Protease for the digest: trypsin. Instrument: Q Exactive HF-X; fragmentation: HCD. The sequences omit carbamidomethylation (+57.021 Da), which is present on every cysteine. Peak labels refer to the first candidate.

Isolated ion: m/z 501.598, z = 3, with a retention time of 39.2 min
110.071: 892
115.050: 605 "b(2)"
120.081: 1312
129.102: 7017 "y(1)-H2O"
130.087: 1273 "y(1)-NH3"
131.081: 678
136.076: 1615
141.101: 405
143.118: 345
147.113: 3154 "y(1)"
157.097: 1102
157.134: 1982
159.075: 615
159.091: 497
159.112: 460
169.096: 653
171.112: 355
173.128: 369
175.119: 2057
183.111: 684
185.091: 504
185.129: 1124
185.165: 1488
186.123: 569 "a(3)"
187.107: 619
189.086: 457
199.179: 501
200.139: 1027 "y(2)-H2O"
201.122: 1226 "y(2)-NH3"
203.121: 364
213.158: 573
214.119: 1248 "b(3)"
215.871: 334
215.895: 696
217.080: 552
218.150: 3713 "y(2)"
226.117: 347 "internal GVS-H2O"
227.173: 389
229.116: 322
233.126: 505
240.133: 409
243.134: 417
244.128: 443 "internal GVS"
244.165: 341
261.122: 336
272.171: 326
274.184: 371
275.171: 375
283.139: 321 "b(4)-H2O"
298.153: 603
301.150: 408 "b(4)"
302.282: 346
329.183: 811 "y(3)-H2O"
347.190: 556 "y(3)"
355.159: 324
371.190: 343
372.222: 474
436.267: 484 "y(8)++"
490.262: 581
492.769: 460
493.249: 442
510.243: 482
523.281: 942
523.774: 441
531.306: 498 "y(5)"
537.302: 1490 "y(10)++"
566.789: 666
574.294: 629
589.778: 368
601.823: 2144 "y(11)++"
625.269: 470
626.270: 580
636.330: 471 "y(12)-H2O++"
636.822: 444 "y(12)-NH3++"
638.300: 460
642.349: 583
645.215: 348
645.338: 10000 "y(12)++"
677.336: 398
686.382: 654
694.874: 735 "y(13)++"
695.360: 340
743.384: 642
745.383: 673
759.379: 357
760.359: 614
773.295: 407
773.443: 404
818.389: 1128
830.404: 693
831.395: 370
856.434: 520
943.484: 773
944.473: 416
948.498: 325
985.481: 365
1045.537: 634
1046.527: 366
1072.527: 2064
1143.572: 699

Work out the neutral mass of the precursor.
From (m/z − 1.00728) × 3 we get 1501.772 Da.

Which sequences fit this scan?
GGVSESDRLAAIEAK
P(correct): 99%

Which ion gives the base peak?
That's y(12)++ at m/z 645.338, in other words the last 12 residues (SESDRLAAIEAK), charge 2+.